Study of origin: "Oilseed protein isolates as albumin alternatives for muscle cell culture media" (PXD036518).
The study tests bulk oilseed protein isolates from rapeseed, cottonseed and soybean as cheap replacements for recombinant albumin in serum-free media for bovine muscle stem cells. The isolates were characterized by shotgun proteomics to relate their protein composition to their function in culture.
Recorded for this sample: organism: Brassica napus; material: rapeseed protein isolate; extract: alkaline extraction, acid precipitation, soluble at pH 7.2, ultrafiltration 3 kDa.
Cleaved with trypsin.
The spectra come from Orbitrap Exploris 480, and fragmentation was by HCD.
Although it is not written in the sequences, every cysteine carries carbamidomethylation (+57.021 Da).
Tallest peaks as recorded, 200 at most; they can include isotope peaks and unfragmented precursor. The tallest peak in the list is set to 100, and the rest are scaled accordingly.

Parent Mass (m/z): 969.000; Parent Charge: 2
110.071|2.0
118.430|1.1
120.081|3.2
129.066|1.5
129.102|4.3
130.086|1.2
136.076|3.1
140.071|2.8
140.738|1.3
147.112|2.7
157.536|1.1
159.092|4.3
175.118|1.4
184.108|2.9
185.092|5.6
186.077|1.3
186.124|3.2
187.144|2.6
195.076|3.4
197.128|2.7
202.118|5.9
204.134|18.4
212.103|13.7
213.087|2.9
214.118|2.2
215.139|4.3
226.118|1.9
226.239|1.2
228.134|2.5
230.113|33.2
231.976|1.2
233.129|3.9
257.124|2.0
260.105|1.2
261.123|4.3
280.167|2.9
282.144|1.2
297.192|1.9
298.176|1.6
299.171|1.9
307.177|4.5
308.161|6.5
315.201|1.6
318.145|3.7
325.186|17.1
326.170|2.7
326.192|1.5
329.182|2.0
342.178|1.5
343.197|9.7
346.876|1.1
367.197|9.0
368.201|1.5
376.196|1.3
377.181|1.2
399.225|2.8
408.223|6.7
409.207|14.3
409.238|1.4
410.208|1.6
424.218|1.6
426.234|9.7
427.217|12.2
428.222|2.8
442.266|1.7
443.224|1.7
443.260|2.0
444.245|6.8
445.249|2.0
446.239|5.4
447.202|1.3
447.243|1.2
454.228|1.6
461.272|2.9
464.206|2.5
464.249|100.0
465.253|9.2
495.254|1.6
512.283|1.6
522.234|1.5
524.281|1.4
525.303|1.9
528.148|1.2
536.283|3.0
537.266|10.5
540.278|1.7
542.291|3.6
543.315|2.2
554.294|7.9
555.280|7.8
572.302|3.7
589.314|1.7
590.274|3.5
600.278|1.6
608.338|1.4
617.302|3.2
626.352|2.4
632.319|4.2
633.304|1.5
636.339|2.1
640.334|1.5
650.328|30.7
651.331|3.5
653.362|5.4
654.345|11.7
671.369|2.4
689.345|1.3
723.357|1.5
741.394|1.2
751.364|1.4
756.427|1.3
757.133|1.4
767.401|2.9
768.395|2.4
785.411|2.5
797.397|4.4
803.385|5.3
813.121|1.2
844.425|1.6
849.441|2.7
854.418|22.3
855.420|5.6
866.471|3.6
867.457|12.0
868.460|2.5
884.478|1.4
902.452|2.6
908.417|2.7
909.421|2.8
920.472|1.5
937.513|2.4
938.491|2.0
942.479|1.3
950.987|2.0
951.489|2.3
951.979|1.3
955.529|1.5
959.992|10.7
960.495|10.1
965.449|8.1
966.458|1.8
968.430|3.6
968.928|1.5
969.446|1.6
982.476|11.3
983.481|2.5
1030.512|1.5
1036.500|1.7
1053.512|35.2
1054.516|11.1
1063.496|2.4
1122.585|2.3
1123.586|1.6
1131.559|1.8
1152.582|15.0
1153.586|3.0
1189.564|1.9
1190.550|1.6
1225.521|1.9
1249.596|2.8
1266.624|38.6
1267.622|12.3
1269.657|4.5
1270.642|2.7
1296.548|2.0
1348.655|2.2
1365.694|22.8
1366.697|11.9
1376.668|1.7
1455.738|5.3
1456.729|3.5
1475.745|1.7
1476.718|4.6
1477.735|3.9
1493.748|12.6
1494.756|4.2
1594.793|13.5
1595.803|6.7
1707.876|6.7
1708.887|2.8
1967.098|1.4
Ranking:
1) QTLTQVNVAQGFWPYGK (99%)
Chemical formula: C90H133N23O25; Bonds covered: 15 of 16; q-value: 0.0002; Residues whose order the peaks leave open: Q1-T2
Peak assignments:
147.11: y(1)
204.13: y(2)
367.20: y(3)
464.25: y(4)
650.33: y(5)
797.40: y(6)
854.42: y(7)
982.48: y(8)
1053.51: y(9)
1152.58: y(10)
1266.62: y(11)
1365.69: y(12)
1493.75: y(13)
1594.79: y(14)
1707.88: y(15)
230.11: b(2)
343.20: b(3)
444.25: b(4)
572.30: b(5)
671.37: b(6)
785.41: b(7)
884.48: b(8)
129.10: y(1)-H2O
130.09: y(1)-NH3
186.12: y(2)-H2O
446.24: y(4)-H2O
633.30: y(5)-NH3
965.45: y(8)-NH3
1249.60: y(11)-NH3
1348.66: y(12)-NH3
1476.72: y(13)-NH3
212.10: b(2)-H2O
213.09: b(2)-NH3
325.19: b(3)-H2O
326.17: b(3)-NH3
426.23: b(4)-H2O
427.22: b(4)-NH3
554.29: b(5)-H2O
555.28: b(5)-NH3
653.36: b(6)-H2O
654.35: b(6)-NH3
767.40: b(7)-H2O
866.47: b(8)-H2O
867.46: b(8)-NH3
937.51: b(9)-H2O
938.49: b(9)-NH3
1122.59: b(11)-H2O
1269.66: b(12)-H2O
1270.64: b(12)-NH3
1455.74: b(13)-H2O
202.12: a(2)
315.20: a(3)
959.99: precursor-H2O²⁺
187.14: TL-CO internal
197.13: TL-H2O internal
214.12: VN internal
215.14: TL internal
228.13: QV internal
233.13: PY-CO internal
257.12: AQG internal
261.12: PY internal
299.17: VAQ internal
318.15: PYG internal
329.18: TQV internal
342.18: QVN internal
442.27: LTQV internal
443.22: TQVN internal
447.20: WPY internal
120.08: F immonium
136.08: Y immonium
159.09: W immonium
326.19: b(3)-H2O isotope
368.20: y(3) isotope
428.22: b(4)-NH3 isotope
445.25: b(4) isotope
447.24: y(4)-H2O isotope
465.25: y(4) isotope
651.33: y(5) isotope
855.42: y(7) isotope
868.46: b(8)-NH3 isotope
960.50: precursor-H2O²⁺ isotope
966.46: y(8)-NH3 isotope
983.48: y(8) isotope
1054.52: y(9) isotope
1123.59: b(11)-H2O isotope
1153.59: y(10) isotope
1267.62: y(11) isotope
1366.70: y(12) isotope
1456.73: b(13)-H2O isotope
1494.76: y(13) isotope
1595.80: y(14) isotope
1708.89: y(15) isotope